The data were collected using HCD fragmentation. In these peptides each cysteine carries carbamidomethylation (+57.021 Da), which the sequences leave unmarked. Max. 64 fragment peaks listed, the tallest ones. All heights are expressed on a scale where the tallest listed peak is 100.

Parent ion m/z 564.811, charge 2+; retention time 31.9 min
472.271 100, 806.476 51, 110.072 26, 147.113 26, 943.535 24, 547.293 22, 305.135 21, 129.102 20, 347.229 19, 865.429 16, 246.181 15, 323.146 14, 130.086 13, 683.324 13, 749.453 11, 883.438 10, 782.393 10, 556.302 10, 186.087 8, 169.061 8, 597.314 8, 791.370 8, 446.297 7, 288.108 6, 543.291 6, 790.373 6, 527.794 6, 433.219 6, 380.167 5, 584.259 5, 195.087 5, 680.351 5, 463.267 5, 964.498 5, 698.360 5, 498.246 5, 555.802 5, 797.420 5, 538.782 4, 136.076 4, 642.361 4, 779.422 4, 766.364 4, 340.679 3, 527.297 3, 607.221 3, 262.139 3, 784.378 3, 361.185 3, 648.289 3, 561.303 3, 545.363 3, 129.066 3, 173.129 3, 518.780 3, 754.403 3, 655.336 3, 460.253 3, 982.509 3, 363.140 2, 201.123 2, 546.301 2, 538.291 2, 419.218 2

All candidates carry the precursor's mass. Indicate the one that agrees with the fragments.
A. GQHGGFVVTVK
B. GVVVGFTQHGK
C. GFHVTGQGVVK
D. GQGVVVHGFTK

It is A, GQHGGFVVTVK. Number of matched b and y ions: 17 for A, 2 for B, 5 for C and 5 for D.

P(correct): 99%
Marked peaks:
immonium H	110.072
y1-18	129.102
y1-17	130.086
y1	147.113
b2-17	169.061
VT-28 internal	173.129
b2	186.087
HG internal	195.087
VT internal	201.123
y2	246.181
b3-18	305.135
b3	323.146
y3	347.229
GGFV internal	361.185
b4-17	363.140
b4	380.167
b9-18(2+)	433.219
y4	446.297
y9-18(2+)	463.267
y9(2+)	472.271
y10-18(2+)	527.297
y5	545.363
precursor-18(2+)	555.802
precursor-17(2+)	556.302
b6	584.259
b7	683.324
y7	749.453
a8	754.403
b8	782.393
y8	806.476
b9-18	865.429
b9	883.438
y9	943.535
b10-18	964.498
b10	982.509